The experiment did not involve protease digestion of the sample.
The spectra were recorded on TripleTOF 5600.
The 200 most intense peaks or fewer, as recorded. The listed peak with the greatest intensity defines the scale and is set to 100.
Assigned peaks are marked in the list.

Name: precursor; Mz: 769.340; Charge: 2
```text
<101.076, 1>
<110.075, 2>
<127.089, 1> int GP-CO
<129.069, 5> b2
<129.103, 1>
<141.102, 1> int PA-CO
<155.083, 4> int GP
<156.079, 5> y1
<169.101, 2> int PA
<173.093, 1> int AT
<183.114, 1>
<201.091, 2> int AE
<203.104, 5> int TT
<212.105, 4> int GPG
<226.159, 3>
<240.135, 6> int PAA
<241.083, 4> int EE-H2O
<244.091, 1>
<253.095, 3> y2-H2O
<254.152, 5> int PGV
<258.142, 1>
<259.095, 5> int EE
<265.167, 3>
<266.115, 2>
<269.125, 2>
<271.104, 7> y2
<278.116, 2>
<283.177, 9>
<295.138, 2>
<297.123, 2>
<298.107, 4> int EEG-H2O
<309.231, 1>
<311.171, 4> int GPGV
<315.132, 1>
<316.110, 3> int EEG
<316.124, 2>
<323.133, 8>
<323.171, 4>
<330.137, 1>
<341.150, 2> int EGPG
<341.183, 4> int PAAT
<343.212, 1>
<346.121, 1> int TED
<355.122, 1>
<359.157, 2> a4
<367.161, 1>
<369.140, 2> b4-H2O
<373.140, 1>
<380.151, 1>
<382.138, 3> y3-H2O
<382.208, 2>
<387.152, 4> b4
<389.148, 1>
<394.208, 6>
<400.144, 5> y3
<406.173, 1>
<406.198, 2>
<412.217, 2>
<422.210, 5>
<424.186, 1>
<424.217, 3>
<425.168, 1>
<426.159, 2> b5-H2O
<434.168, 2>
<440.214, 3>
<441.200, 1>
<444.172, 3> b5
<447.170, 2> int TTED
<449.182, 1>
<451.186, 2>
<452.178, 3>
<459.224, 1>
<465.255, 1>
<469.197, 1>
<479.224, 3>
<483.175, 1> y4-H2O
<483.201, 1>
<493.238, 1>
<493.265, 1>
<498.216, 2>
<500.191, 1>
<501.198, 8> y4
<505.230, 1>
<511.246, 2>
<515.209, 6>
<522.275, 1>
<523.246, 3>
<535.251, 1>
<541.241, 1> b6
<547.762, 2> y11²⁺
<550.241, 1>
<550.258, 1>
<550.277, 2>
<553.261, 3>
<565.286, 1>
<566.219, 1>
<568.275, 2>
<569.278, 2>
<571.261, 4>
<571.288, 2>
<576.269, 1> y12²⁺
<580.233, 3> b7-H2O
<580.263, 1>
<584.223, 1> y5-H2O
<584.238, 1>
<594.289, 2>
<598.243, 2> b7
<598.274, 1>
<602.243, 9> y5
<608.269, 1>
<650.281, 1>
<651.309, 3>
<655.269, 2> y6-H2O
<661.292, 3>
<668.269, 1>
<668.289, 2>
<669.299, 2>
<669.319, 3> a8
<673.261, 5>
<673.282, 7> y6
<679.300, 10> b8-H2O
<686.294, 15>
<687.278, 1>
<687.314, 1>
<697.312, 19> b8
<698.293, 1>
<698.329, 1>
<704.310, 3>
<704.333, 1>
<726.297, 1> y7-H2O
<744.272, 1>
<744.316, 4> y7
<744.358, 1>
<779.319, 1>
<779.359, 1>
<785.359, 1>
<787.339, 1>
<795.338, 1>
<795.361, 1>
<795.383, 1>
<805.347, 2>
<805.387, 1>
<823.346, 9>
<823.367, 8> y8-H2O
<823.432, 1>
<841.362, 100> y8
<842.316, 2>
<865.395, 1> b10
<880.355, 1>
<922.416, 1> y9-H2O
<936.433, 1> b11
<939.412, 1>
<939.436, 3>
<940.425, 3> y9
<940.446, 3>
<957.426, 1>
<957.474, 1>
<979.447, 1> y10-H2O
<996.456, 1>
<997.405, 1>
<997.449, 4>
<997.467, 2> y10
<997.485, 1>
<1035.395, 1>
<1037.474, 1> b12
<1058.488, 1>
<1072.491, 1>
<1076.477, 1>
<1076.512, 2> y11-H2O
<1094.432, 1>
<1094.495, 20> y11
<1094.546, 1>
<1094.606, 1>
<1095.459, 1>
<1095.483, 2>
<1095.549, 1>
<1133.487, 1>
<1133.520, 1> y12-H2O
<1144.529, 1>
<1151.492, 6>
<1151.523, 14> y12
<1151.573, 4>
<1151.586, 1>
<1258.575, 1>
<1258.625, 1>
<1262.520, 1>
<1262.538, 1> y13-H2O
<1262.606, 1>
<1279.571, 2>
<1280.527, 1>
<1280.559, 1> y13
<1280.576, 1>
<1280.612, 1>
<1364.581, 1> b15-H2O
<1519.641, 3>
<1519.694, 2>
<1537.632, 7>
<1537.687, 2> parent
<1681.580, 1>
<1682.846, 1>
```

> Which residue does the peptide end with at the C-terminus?
It is histidine (H).

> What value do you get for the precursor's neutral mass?
(m/z − 1.00728) × 2 = 1536.665 Da.

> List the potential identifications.
GAEEGPGVPAATTEDH (prob. 0.99)

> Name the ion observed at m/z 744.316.
m/z 744.316 is y7: the last 7 residues (AATTEDH), charge 1+.

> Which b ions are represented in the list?
b2, b4, b5, b6, b7, b8, b10, b11 and b12.

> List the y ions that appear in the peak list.
y1, y2, y3, y4, y5, y6, y7, y8, y9, y10, y11, y12 and y13.

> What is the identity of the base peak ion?
Ion: y8. m/z: 841.362. Corresponds to the last 8 residues (PAATTEDH), charge 1+.